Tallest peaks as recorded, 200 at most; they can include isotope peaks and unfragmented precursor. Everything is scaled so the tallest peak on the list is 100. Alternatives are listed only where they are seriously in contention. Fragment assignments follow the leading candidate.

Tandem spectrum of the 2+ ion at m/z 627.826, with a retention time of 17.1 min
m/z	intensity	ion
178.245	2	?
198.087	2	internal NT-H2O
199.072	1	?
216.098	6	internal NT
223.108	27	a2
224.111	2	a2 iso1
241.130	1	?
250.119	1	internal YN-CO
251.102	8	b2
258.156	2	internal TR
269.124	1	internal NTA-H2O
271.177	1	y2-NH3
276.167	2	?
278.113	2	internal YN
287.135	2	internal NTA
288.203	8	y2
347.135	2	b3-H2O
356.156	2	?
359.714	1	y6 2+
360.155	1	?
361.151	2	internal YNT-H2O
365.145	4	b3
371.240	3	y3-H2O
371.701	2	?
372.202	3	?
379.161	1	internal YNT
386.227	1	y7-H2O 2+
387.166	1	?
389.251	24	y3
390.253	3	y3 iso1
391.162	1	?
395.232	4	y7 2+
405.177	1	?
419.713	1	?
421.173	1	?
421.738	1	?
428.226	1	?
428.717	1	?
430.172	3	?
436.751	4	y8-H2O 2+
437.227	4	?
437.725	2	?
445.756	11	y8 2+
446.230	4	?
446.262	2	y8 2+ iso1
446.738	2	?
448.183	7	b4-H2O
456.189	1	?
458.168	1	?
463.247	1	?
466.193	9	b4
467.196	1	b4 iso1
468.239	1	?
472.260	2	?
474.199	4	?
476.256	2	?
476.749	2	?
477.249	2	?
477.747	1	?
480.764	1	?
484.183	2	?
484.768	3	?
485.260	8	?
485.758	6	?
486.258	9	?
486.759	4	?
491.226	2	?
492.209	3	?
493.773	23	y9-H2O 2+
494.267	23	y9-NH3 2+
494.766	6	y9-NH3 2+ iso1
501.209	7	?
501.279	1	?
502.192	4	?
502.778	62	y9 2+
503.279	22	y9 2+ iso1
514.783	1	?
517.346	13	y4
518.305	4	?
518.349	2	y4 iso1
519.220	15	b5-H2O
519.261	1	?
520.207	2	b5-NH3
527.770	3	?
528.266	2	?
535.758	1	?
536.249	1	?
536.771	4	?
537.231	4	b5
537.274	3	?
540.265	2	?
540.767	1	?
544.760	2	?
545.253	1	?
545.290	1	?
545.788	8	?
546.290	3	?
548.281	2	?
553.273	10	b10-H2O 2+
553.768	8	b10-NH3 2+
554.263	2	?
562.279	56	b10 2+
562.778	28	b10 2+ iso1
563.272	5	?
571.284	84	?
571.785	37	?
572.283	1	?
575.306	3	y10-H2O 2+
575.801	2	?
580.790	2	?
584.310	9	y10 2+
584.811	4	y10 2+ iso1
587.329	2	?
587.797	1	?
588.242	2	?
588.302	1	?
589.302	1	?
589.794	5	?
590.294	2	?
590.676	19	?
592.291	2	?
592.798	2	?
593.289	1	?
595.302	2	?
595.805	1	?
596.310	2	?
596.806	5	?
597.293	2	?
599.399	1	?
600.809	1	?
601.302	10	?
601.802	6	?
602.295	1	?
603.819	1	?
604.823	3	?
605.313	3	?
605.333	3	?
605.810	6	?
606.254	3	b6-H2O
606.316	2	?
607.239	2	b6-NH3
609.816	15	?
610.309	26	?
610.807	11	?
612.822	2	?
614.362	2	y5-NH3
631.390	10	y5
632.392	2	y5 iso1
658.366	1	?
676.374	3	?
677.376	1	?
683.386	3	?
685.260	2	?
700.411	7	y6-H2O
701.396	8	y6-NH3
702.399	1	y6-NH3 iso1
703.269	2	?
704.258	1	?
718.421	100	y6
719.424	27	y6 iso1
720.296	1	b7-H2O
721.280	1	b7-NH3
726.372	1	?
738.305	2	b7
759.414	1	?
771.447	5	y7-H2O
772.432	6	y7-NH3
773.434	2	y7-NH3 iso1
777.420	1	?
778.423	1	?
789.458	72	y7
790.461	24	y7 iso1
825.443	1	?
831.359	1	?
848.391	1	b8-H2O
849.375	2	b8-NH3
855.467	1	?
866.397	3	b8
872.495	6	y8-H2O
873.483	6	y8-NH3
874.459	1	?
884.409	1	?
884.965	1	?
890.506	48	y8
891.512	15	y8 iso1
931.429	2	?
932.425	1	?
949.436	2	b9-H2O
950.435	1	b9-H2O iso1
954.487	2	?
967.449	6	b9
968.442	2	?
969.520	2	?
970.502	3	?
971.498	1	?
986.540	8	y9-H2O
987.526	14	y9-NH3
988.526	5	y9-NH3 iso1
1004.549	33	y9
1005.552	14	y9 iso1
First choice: SYNTASNKTRL
Posterior probability: 0.99
Chemical formula: C52H87N17O19; Calculated monoisotopic mass: 1253.6364 Da; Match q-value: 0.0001; Precursor neutral mass: 1253.637 Da; Order not fixed by the main ion series: none

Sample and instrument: The material is from Homo sapiens. The sample: material: CD34-enriched hematopoietic progenitor cells from mobilized blood; clinical group: benign (no hematological malignancy); extract: HLA class I peptides (W6/32 immunoaffinity); method: nano-LC-MS/MS, Orbitrap Fusion Lumos, CID, positive. Prep note: protease digestion skipped. Precursor fragmentation: CID.